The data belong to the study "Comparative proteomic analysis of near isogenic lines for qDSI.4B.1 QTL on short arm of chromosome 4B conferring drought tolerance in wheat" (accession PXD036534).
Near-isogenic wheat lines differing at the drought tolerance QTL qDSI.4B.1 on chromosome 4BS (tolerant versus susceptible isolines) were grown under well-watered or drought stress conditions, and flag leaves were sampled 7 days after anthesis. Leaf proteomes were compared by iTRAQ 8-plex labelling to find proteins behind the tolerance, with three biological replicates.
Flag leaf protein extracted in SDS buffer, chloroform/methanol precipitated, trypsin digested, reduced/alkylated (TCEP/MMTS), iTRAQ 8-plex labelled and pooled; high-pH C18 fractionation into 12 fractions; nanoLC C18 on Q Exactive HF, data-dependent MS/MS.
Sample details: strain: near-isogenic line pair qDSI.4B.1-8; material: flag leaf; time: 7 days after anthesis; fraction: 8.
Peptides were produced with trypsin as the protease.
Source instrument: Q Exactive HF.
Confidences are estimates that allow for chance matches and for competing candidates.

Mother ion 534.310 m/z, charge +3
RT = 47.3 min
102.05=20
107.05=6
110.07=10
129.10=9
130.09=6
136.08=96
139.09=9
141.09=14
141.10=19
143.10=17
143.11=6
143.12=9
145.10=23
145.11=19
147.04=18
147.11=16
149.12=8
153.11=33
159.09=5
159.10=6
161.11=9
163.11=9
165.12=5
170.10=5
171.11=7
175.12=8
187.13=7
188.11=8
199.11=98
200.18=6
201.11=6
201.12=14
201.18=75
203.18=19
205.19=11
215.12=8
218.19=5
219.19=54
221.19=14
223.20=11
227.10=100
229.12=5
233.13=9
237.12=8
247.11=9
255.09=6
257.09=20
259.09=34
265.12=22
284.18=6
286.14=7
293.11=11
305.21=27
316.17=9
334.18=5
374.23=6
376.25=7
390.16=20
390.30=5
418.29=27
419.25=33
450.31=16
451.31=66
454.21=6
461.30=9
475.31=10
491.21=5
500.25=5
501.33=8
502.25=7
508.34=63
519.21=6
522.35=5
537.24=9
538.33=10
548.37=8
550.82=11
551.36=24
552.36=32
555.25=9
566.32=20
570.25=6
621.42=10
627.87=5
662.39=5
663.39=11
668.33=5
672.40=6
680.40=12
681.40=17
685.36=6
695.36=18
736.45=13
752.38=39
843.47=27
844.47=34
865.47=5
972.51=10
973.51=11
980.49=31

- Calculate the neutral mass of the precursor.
  1599.908 Da. Working: subtract the proton mass 1.00728 from the m/z, then multiply by 3.

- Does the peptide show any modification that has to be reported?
  Yes. Modification list: an iTRAQ 8-plex tag on the N-terminus and an iTRAQ 8-plex tag on K9.

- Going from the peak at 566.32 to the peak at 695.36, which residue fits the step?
  Between the peaks lies a gap of 129.04, matching glutamate (E), for which the residue mass is 129.04.

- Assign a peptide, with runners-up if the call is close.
  - (+304.21)-NFEGLDLGK(+304.21), probability 99%

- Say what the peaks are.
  [(102.05, "imm E"), (305.21, "tag ion"), (419.25, "b1"), (451.31, "y1"), (508.34, "y2"), (538.33, "a2"), (566.32, "b2"), (621.42, "y3"), (695.36, "b3"), (736.45, "y4"), (752.38, "b4"), (865.47, "b5"), (980.49, "b6")]

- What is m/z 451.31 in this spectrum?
  Ion y1 is the peak at m/z 451.31: the last residue (K), charge 1+.